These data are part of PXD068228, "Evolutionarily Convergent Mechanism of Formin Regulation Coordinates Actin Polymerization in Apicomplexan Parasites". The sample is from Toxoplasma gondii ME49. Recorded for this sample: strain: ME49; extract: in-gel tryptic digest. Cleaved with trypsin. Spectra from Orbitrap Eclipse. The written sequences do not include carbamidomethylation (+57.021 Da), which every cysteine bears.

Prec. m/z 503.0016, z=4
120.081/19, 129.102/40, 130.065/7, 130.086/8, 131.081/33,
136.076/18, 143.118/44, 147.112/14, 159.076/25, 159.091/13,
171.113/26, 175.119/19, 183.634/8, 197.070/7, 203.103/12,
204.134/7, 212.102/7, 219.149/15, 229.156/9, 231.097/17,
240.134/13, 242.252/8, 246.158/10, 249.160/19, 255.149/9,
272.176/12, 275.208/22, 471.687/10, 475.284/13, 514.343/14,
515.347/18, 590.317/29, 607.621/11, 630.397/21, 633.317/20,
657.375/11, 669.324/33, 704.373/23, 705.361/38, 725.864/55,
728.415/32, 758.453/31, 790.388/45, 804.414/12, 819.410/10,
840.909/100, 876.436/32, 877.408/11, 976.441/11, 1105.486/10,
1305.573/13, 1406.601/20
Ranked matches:
1. VASATEIFRDDVDDAEKK (0.99)
Modified residues: none
Calculated mass: 2007.9749 Da
Cleavages seen: 12 of 17
Fragment annotation: 840.909 y14 2+ | 725.864 y12 2+ | 790.388 y13 2+ | 143.118 a2 | 129.102 y1-H2O | 669.324 y11 2+ | 131.081 int(AS-CO) | 876.436 y15 2+ | 590.317 y5 | 171.113 b2 | 159.076 int(AS) | 275.208 y2 | 120.081 immonium F | 231.097 int(TE) | 147.112 y1 | 475.284 y4 | 240.134 b3-H2O | 804.414 y7 | 203.103 int(TE-CO) | 819.410 b8 | 130.086 y1-NH3